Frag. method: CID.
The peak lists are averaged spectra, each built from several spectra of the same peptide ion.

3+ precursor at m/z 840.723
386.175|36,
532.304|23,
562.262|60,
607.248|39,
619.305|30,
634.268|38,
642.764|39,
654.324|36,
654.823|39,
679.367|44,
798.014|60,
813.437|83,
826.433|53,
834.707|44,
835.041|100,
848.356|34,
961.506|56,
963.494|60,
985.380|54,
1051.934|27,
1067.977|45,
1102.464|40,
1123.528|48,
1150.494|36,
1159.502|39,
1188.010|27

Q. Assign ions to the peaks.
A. [(532.304, "y_5"), (679.367, "y_6"), (826.433, "y_7"), (963.494, "y_8"), (1123.528, "y_9"), (562.262, "y_9^2"), (654.324, "y_11^2"), (1067.977, "y_18^2"), (798.014, "y_20^3"), (386.175, "b_3"), (985.380, "b_8"), (607.248, "b_10^2"), (642.764, "b_11^2"), (1051.934, "b_17^2"), (1102.464, "b_18^2"), (1188.010, "y_20-NH3^2"), (1150.494, "b_19-NH3^2"), (834.707, "precursor-H2O^3"), (835.041, "precursor-NH3^3"), (654.823, "y_11^2 13C")]

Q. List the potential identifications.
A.
#1 KPC[Carbamidomethyl]PEEEDVEAIC[Carbamidomethyl]HFFNTIGK (near certain, 99%)